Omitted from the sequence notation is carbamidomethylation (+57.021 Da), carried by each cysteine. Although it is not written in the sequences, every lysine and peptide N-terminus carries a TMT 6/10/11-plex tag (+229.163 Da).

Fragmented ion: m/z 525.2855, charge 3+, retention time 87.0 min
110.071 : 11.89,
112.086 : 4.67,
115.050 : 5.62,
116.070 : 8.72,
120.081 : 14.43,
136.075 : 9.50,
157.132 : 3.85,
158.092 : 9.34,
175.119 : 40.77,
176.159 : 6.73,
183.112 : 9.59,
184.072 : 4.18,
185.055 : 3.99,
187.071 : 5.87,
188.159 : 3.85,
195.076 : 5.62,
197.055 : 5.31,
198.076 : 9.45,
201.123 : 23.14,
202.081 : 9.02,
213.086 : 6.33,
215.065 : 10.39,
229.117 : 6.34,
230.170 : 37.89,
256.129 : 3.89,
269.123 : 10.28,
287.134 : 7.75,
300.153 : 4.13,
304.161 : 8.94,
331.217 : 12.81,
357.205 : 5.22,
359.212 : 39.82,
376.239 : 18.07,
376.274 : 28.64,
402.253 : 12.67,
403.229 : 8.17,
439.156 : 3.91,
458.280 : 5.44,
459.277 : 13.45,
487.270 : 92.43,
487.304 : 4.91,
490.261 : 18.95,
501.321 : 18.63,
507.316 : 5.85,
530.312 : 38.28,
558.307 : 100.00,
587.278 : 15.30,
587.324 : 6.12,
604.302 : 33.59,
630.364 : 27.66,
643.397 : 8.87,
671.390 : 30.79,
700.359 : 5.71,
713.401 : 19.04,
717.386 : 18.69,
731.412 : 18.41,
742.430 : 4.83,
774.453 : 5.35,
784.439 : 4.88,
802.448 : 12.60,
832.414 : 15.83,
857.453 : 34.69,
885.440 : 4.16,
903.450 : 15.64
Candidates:
#1 EQALADLNSVER, very strong
Formula: C63[13C]4H113N18[15N]O24
Mass error: +2.3 ppm
Share of listed intensity explained: 67%
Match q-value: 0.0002
Source protein: Transforming acidic coiled-coil-containing protein 1 (TACC1, O75410)
Position in protein: 675-686
Protein's organism: Homo sapiens
Assignments: y1 at 175.119; y2 at 304.161; y3 at 403.229; y4 at 490.261; y5 at 604.302; y6 at 717.386; y7 at 832.414; y8 at 903.450; b1 at 359.212; b2 at 487.270; b3 at 558.307; b4 at 671.390; b5 at 742.430; b6 at 857.453; y1-NH3 at 158.092; y2-NH3 at 287.134; y5-NH3 at 587.278; y6-NH3 at 700.359; y8-H2O at 885.440; a1 at 331.217; a2 at 459.277; a3 at 530.312; a4 at 643.397; int. NS-H2O at 184.072; int. AD at 187.071; int. DL-CO at 201.123; int. NS at 202.081; int. DL at 229.117; int. LAD at 300.153; imm R-NH3 at 112.086; intact tag at 230.170

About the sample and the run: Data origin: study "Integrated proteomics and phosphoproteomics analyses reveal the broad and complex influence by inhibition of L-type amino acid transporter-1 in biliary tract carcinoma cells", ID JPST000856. Organism(s): Homo sapiens. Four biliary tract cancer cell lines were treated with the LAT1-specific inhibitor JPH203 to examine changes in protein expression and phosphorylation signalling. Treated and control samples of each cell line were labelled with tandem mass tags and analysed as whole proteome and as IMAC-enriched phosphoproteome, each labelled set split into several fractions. The sample: strain: KKU-100; material: biliary tract cancer cells; extract: whole proteome. Enzyme used for proteolysis: trypsin. Spectrometer: Q Exactive.